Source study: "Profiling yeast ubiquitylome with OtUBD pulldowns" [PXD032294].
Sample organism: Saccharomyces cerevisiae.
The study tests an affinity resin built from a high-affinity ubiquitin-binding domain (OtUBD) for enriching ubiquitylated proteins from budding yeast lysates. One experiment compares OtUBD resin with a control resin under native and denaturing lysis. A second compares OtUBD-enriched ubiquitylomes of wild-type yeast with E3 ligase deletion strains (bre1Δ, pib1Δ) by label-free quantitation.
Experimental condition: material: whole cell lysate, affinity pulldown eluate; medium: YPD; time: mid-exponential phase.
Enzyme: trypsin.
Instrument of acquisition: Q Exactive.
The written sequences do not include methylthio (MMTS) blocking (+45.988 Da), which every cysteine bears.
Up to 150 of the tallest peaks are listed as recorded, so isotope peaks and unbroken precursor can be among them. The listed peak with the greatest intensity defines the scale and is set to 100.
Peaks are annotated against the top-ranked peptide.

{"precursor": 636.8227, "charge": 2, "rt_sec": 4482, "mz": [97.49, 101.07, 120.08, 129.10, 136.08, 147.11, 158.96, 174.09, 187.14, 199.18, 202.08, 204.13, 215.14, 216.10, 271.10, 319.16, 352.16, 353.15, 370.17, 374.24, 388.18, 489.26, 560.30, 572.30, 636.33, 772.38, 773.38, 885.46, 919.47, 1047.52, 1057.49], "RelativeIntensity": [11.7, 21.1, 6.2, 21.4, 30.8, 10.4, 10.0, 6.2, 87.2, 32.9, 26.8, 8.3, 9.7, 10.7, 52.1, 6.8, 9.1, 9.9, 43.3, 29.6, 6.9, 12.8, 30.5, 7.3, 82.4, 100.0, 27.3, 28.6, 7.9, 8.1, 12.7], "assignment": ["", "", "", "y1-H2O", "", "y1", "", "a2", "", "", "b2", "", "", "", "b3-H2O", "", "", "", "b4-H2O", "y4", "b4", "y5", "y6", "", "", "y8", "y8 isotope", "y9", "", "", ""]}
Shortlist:
#1 NSSVIPDAN[Deamidated]GGLK	99%
Modified residues: deamidation on N9
Matched intensity: 51%
Cleavages seen: 7 of 12
From protein: rDNA transcriptional regulator POL5 (POL5, P39985)
Organism: Saccharomyces cerevisiae